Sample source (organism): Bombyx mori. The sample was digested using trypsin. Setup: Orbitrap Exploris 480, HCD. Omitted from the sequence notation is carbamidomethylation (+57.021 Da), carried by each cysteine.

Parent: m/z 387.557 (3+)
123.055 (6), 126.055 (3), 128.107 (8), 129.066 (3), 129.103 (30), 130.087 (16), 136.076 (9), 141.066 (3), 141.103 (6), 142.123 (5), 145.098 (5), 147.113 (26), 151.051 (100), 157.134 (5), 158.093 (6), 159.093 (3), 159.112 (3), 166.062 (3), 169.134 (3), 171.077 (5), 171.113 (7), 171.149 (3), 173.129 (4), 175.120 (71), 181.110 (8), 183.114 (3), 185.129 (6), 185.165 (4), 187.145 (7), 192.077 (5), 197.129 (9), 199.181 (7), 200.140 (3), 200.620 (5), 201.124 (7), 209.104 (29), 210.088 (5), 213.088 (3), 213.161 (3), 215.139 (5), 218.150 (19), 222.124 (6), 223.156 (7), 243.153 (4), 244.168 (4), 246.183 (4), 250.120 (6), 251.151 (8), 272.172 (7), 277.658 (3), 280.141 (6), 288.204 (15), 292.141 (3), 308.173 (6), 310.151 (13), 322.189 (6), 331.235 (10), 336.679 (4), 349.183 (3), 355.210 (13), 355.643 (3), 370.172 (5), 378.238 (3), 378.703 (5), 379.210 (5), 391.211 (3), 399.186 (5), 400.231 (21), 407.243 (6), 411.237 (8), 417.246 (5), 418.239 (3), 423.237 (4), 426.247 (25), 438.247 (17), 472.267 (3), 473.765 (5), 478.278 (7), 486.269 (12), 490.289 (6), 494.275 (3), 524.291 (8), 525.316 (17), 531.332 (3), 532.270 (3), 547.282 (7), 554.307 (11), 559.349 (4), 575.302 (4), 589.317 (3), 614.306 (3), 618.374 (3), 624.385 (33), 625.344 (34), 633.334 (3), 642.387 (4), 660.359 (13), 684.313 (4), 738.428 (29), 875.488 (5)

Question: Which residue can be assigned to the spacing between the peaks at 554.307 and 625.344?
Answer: A gap of 71.037 fits alanine (A), residue mass 71.037.

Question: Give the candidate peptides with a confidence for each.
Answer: ITAHLAHELR
Probability: 0.99
Other candidates: none

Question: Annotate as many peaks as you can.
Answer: 158.09 [y1-NH3] | 175.12 [y1] | 187.15 [a2] | 197.13 [b2-H2O] | 215.14 [b2] | 277.66 [y4^2] | 288.20 [y2] | 292.14 [internal TAH-H2O] | 310.15 [internal TAH] | 322.19 [internal AHL] | 417.25 [y3] | 423.24 [b4] | 438.25 [y7^2] | 473.77 [y8^2] | 524.29 [y9^2] | 554.31 [y4] | 625.34 [y5] | 738.43 [y6] | 875.49 [y7]